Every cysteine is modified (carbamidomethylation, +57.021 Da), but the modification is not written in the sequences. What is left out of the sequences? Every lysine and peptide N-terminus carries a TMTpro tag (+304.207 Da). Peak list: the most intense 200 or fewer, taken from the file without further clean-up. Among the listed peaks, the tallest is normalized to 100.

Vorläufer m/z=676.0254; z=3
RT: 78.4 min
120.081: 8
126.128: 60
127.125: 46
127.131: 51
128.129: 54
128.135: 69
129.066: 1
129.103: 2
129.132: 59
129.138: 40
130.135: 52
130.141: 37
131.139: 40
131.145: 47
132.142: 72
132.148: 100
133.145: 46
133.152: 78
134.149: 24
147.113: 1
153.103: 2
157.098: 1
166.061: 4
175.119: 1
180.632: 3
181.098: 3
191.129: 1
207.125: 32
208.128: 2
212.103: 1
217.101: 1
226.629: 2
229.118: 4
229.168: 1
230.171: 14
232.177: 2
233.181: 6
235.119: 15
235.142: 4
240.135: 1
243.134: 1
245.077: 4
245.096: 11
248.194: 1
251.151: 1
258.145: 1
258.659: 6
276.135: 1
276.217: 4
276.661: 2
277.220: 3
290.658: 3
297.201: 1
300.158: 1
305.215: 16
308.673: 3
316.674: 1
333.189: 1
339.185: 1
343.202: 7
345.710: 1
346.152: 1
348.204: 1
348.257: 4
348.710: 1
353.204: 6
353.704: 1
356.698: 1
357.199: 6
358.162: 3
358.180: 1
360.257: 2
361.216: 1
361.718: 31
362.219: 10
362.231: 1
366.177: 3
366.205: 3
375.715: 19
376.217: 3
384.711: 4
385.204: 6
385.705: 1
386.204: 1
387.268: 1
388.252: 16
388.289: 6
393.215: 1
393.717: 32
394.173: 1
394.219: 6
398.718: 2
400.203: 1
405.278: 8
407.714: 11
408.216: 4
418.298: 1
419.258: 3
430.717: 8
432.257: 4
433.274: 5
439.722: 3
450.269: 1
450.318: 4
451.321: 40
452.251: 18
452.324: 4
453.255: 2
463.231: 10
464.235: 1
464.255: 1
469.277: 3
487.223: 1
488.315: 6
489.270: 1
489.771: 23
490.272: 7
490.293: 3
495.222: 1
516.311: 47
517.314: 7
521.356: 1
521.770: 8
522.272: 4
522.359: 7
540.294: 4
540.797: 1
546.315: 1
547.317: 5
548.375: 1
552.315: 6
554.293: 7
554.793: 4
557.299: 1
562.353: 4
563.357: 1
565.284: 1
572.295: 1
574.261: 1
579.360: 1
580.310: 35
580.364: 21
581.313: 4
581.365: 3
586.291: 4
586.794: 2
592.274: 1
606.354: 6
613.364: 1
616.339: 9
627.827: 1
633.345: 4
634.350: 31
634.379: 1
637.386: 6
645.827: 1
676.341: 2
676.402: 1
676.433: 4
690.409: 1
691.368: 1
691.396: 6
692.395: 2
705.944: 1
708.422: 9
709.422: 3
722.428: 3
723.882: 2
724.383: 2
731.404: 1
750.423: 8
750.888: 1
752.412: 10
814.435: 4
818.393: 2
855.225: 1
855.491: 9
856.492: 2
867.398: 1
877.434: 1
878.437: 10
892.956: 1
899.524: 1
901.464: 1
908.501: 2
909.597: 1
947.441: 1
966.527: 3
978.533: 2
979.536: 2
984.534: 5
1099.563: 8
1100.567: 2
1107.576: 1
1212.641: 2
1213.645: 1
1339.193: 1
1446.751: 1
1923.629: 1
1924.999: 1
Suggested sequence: M(ox)QPHLDEFQEK (confidence 99%)
Precursor mass error: +2.8 ppm | Explained intensity: 69% | Bond coverage: 9 of 10 | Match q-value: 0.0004 | From protein: Apolipoprotein A-I (Apoa1, P04639) | Location: 120-130 | Taxon: Rattus norvegicus
Peaks accounted for: 120.081 (immonium F); 126.128 (reporter); 127.125 (reporter); 127.131 (reporter); 128.129 (reporter); 128.135 (reporter); 129.132 (reporter); 129.138 (reporter); 130.135 (reporter); 130.141 (reporter); 131.139 (reporter); 131.145 (reporter); 132.142 (reporter); 132.148 (reporter); 133.145 (reporter); 133.152 (reporter); 134.149 (reporter); 305.215 (whole tag); 345.710 (y3-H2O++); 348.204 (int PHL); 358.162 (int LDE); 366.177 (int HLD); 407.714 (b4++); 408.216 (b4++ isotope); 451.321 (y1+); 452.251 (b1+); 452.324 (y1+ isotope); 453.255 (b1+ isotope); 463.231 (int PHLD); 464.235 (int PHLD isotope); 464.255 (b5++); 495.222 (int HLDE); 516.311 (b2-CH4SO+); 517.314 (b2-CH4SO+ isotope); 521.770 (b6++); 522.272 (b6++ isotope); 552.315 (a2+); 562.353 (y2-H2O+); 563.357 (y2-H2O+ isotope); 580.310 (b2+); 580.364 (y2+); 581.313 (b2+ isotope); 581.365 (y2+ isotope); 586.291 (b7++); 586.794 (b7++ isotope); 592.274 (int PHLDE); 613.364 (b3-CH4SO+); 690.409 (y3-H2O+); 691.396 (y3-NH3+); 692.395 (y3-NH3+ isotope); 708.422 (y3+); 709.422 (y3+ isotope); 723.882 (y9++); 724.383 (y9++ isotope); 750.423 (b4-CH4SO+); 855.491 (y4+); 856.492 (y4+ isotope); 966.527 (y5-H2O+); 978.533 (b6-CH4SO+); 979.536 (b6-CH4SO+ isotope); 984.534 (y5+); 1099.563 (y6+); 1100.567 (y6+ isotope); 1107.576 (b7-CH4SO+); 1212.641 (y7+); 1213.645 (y7+ isotope); 1446.751 (y9+)
Looks chimeric with: QGGSPM(ox)IEGVDDAK (3+, m/z 676.69): 490.293 (b2+); 522.359 (y2+); 547.317 (b3+); 634.350 (b4+); 637.386 (y3+); 731.404 (b5+); 752.412 (y4+); 878.437 (b6+); 908.501 (y6+)

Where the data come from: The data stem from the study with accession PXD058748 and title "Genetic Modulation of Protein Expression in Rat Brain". Organism: Rattus norvegicus. Recorded for this sample: material: whole brain. Enzymatic digestion was performed using trypsin. Peptides were fragmented with HCD and the spectra were recorded on Orbitrap Fusion.